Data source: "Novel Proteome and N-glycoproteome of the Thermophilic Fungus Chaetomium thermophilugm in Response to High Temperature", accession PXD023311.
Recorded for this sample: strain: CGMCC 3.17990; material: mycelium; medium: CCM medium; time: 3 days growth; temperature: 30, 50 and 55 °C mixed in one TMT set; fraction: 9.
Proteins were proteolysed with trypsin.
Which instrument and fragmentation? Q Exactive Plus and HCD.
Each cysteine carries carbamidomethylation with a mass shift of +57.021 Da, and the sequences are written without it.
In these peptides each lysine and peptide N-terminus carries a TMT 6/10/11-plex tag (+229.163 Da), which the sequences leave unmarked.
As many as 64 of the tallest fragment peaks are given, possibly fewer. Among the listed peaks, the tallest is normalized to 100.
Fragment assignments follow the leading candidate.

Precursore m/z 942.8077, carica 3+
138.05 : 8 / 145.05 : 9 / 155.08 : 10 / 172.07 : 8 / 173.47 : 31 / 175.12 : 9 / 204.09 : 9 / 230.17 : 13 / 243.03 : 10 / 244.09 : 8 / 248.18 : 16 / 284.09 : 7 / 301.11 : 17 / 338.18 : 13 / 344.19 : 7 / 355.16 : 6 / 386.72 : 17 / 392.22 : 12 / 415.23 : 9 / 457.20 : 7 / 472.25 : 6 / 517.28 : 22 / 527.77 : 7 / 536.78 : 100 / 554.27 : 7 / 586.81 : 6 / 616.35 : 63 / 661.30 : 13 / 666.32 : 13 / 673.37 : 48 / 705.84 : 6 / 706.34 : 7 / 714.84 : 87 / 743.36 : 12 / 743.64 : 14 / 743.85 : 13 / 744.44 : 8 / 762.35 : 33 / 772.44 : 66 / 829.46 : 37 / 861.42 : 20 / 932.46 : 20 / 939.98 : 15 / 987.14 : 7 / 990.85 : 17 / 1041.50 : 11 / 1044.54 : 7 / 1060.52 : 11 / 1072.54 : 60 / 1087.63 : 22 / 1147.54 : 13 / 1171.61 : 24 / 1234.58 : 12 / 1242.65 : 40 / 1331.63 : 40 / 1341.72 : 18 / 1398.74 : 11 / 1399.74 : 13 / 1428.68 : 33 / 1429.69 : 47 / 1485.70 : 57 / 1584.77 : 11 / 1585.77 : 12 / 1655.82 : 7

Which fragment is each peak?
175.12,y1 +R
338.18,y2 +Y
661.30,y5 +GHE
762.35,y6 +T
861.42,y7 +V
932.46,y8 +A
1060.52,y9 +Q
1147.54,y10 +S
1234.58,y11 +S
1331.63,y12 +P
666.32,y12(2+)
1428.68,y13 +P
714.84,y13(2+)
1485.70,y14 +G
743.36,y14(2+)
1584.77,y15 +V
1655.82,y16 +A
517.28,b3 +DTA
616.35,b4 +V
673.37,b5 +G
772.44,b6 +V
829.46,b7 +G
1072.54,b9 +NE
1171.61,b10 +V
1242.65,b11 +A
1341.72,b12 +V
1398.74,b13 +G
705.84,y13-H2O(2+)
744.44,a6
1044.54,a9
155.08,internal-GP
172.07,internal-GN
244.09,internal-NE
301.11,internal-GNE
230.17,tag ion
706.34,y13-H2O(2+) M+1
1399.74,b13 M+1
1429.69,y13 M+1
1585.77,y15 M+1

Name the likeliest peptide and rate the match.
1. DTAVGVGNEVAVGPPSSQAVTGHEYR [0.99]